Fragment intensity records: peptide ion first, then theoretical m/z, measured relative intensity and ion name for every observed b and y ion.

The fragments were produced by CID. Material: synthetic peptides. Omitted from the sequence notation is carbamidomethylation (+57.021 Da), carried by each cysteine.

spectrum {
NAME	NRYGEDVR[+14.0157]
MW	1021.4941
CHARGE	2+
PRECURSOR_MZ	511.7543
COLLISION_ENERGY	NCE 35
189.135;4.0 y1
271.151;3.0 b2
288.203;82.0 y2
403.230;1.0 y3
620.279;2.0 b5
735.306;100.0 b6
752.357;2.0 y6
834.374;2.0 b7
}

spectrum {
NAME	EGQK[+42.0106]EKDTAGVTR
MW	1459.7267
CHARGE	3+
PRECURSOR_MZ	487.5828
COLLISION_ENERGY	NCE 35
175.119;1.0 y1
216.632;2.0 y4(2+)
252.150;4.0 y5(2+)
276.167;10.0 y2
302.674;5.0 y6(2+)
371.690;1.0 b6(2+)
375.235;10.0 y3
424.235;10.0 y8(2+)
429.204;3.0 b7(2+)
432.257;100.0 y4
479.727;13.0 b8(2+)
503.294;28.0 y5
515.246;6.0 b9(2+)
543.757;1.0 b10(2+)
573.809;10.0 y10(2+)
604.341;6.0 y6
614.278;2.0 b5
637.839;1.0 y11(2+)
719.368;4.0 y7
}

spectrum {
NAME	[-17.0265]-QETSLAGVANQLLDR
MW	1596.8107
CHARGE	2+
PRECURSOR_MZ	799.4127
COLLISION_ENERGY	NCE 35
290.146;9.0 y2
342.130;3.0 b3
403.230;9.0 y3
429.162;3.0 b4
516.314;10.0 y4
542.246;12.0 b5
585.336;4.0 y11(2+)
613.283;28.0 b6
628.852;6.0 y12(2+)
644.373;7.0 y5
670.304;29.0 b7
679.375;5.0 y13(2+)
743.897;2.0 y14(2+)
758.416;35.0 y6
769.373;65.0 b8
829.453;100.0 y7
840.410;20.0 b9
928.521;9.0 y8
954.453;1.0 b10
985.543;47.0 y9
1056.580;23.0 y10
1082.511;8.0 b11
1169.664;2.0 y11
1195.595;12.0 b12
1308.679;14.0 b13
1423.706;3.0 b14
}

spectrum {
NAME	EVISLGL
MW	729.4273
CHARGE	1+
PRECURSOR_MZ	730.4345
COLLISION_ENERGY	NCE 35
229.118;5.1 b2
302.207;3.4 y3
342.202;13.6 b3
389.239;37.3 y4
429.234;45.8 b4
502.324;33.9 y5
542.318;100.0 b5
599.340;71.2 b6
601.392;1.7 y6
}

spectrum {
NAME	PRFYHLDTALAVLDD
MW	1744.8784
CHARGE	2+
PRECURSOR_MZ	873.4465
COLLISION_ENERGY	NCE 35
362.156;3.0 y3
461.224;3.0 y4
515.759;1.0 b8(2+)
532.261;3.0 y5
551.277;9.0 b9(2+)
564.293;4.0 b4
591.804;2.0 y11(2+)
607.819;16.0 b10(2+)
643.338;58.0 b11(2+)
645.345;4.0 y6
692.872;100.0 b12(2+)
701.352;8.0 b5
716.383;2.0 y7
746.870;1.0 y13(2+)
749.414;31.0 b13(2+)
806.928;54.0 b14(2+)
814.436;11.0 b6
817.430;21.0 y8
824.920;3.0 y14(2+)
929.463;11.0 b7
932.457;2.0 y9
1030.510;3.0 b8
1045.541;2.0 y10
1101.548;9.0 b9
1182.600;3.0 y11
1214.632;15.0 b10
1285.669;13.0 b11
1384.737;8.0 b12
}

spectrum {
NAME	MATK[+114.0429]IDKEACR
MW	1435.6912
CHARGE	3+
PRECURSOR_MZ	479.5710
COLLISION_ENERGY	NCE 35
175.119;7.0 y1
203.085;8.0 b2
304.133;2.0 b3
332.166;8.0 y5(2+)
335.150;2.0 y2
389.679;6.0 y6(2+)
406.187;33.0 y3
446.221;7.0 y7(2+)
451.742;5.0 b7(2+)
516.263;6.0 b8(2+)
535.229;10.0 y4
546.270;2.0 b4
567.290;9.0 y8(2+)
617.814;82.0 y9(2+)
631.797;2.0 b10(2+)
653.333;100.0 y10(2+)
659.354;2.0 b5
663.324;2.0 y5
774.381;2.0 b6
}

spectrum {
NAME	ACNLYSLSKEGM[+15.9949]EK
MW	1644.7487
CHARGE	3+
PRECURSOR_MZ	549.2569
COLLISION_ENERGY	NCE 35
232.075;8.0 b2
346.118;2.0 b3
412.695;2.0 y7(2+)
459.202;3.0 b4
469.237;1.0 y8(2+)
480.212;1.0 y4
512.753;5.0 y9(2+)
519.258;2.0 b9(2+)
594.284;17.0 y10(2+)
609.255;2.0 y5
622.265;1.0 b5
650.826;13.0 y11(2+)
707.848;100.0 y12(2+)
709.297;10.0 b6
787.863;8.0 y13(2+)
}

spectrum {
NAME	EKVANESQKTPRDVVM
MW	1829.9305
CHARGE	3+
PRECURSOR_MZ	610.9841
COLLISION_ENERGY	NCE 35
249.127;4.2 y2
357.213;8.3 b3
473.263;4.2 y8(2+)
507.764;8.3 b9(2+)
537.292;25.0 y9(2+)
558.288;12.5 b10(2+)
580.808;16.7 y10(2+)
645.330;8.3 y11(2+)
702.351;29.2 y12(2+)
716.376;37.5 y6
737.870;100.0 y13(2+)
742.379;8.3 b13(2+)
787.404;100.0 y14(2+)
791.913;16.7 b14(2+)
817.424;16.7 y7
841.447;66.7 b15(2+)
}

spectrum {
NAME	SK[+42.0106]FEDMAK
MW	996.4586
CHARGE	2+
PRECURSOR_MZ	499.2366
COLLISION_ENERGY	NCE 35
218.150;2.0 y2
258.145;29.0 b2
349.190;6.0 y3
405.213;9.0 b3
455.721;6.0 y7(2+)
464.217;6.0 y4
534.256;2.0 b4
593.260;14.0 y5
649.283;4.0 b5
740.328;100.0 y6
780.323;1.0 b6
851.360;3.0 b7
}

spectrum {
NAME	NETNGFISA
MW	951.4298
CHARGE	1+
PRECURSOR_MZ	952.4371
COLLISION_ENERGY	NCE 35
345.140;1.2 b3
437.239;1.2 y4
459.183;5.0 b4
516.205;7.5 b5
608.304;7.5 y6
663.273;35.0 b6
709.352;20.0 y7
776.357;100.0 b7
838.394;2.5 y8
863.389;41.3 b8
}

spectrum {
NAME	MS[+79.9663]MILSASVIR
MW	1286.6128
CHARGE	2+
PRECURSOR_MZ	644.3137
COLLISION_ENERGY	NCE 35
273.174;4.0 y5(2+)
288.203;10.0 y2
299.046;6.0 b2
373.232;3.0 y7(2+)
387.271;11.0 y3
430.087;6.0 b3
474.303;34.0 y4
543.171;42.0 b4
545.341;34.0 y5
632.373;85.0 y6
656.255;4.0 b5
743.287;4.0 b6
745.457;100.0 y7
814.324;4.0 b7
858.541;15.0 y8
901.356;2.0 b8
989.581;6.0 y9
1113.508;3.0 b10
1156.580;3.0 y10
}

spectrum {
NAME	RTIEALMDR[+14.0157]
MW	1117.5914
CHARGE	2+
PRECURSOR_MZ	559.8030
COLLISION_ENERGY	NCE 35
189.135;39.0 y1
250.645;1.0 b4(2+)
258.156;2.0 b2
286.164;2.0 b5(2+)
304.162;4.0 y2
310.165;1.0 y5(2+)
371.240;5.0 b3
374.687;2.0 y6(2+)
408.226;2.0 b7(2+)
431.229;5.0 y7(2+)
435.202;3.0 y3
481.752;2.0 y8(2+)
500.283;23.0 b4
548.286;3.0 y4
571.320;4.0 b5
619.323;22.0 y5
684.404;12.0 b6
748.366;7.0 y6
815.444;13.0 b7
861.450;9.0 y7
930.471;100.0 b8
962.498;20.0 y8
}

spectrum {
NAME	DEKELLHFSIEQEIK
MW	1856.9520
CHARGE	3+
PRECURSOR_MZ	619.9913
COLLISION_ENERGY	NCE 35
245.077;9.5 b2
260.197;31.0 y2
373.172;2.4 b3
389.239;2.4 y3
433.224;45.2 b7(2+)
497.266;16.7 y8(2+)
502.214;9.5 b4
506.759;26.2 b8(2+)
517.298;14.3 y4
550.275;11.9 b9(2+)
565.796;33.3 y9(2+)
606.817;4.8 b10(2+)
646.341;28.6 y5
671.338;14.3 b11(2+)
678.880;26.2 y11(2+)
728.383;33.3 b6
735.367;21.4 b12(2+)
743.401;78.6 y12(2+)
759.425;33.3 y6
799.888;78.6 b13(2+)
807.448;100.0 y13(2+)
846.457;100.0 y7
856.430;19.0 b14(2+)
865.441;26.2 b7
871.970;4.8 y14(2+)
993.525;69.0 y8
1012.510;2.4 b8
1130.584;4.8 y9
}